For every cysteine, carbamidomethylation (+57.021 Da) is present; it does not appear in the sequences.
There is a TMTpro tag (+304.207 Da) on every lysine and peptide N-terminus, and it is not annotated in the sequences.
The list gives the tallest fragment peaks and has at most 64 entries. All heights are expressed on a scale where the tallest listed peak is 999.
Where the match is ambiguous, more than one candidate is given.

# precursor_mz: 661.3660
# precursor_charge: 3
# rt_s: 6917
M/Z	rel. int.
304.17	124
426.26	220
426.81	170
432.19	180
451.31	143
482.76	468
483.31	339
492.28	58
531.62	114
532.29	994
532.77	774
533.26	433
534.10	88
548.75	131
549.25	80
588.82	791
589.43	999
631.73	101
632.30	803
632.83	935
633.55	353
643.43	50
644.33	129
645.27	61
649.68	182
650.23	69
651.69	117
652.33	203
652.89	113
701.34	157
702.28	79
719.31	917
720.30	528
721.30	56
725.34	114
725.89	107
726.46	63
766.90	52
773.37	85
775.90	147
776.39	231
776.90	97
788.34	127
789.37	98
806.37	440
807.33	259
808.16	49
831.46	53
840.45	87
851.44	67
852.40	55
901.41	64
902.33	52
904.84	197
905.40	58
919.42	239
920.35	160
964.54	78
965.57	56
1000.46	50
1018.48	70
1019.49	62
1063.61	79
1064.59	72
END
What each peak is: {"304.17": "y2 +ER", "432.19": "y3 +Q", "533.26": "y4 +T", "719.31": "y6 +GE", "806.37": "y7 +S", "919.42": "y8 +L", "1018.48": "y9 +V", "652.33": "b3 +SFL", "851.44": "b5 +QA", "426.26": "b5^2", "964.54": "b6 +L", "1063.61": "b7 +V", "532.29": "b7^2", "588.82": "b8^2 +L", "632.83": "b9^2 +S", "725.34": "b11^2 +GE", "776.39": "b12^2 +T", "840.45": "b13^2 +Q", "644.33": "y5-H2O", "701.34": "y6-H2O", "788.34": "y7-H2O", "901.41": "y8-H2O", "451.31": "y8-H2O^2", "1000.46": "y9-H2O", "766.90": "b12-H2O^2", "534.10": "y4 13C", "720.30": "y6 13C", "807.33": "y7 13C", "920.35": "y8 13C", "965.57": "b6 13C"}
Candidates, best first:
1) SFLQALVLSGETQER, probability 99%
Precursor mass error: -2.2 ppm; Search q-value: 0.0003; Protein: PH and SEC7 domain-containing protein 4 (PSD4, Q8NDX1); Protein positions: 641-655; Precursor neutral mass: 1981.076 Da

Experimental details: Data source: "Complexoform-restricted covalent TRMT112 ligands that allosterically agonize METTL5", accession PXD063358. This one is from Homo sapiens. Sample details: strain: Ramos; material: cells; extract: streptavidin enrichment of probe-labelled proteins (protein-directed ABPP); method: TMT multiplex, MS3, Orbitrap; multiplexed conditions: DMSO or competitors FWG-1A, FWG-1B, FWG-2A, FWG-2B (50 µM, 3 h) followed by alkyne probes FWG-3A, FWG-3B, FWG-4A, FWG-4B (10 µM, 1 h); fraction: 09. The proteins had been digested by trypsin. The fragments were produced by CID. Fragment tolerance: 0.5 m/z.